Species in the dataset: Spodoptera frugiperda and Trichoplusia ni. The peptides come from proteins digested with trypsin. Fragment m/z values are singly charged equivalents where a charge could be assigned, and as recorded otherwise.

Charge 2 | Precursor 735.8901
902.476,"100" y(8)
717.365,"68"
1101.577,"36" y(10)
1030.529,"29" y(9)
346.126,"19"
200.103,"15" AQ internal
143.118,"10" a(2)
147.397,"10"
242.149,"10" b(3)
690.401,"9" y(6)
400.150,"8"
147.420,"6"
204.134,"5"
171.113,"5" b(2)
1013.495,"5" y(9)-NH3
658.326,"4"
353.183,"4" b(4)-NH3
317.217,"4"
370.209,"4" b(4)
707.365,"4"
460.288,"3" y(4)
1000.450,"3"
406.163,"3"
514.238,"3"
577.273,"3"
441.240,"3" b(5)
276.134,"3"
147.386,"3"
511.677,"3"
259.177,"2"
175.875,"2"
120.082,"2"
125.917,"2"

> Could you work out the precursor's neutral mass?
Result 1469.766 Da; calc: (m/z − 1.00728) × 2.

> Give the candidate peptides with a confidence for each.
GLAQAQPDMVAITR
How sure: almost certain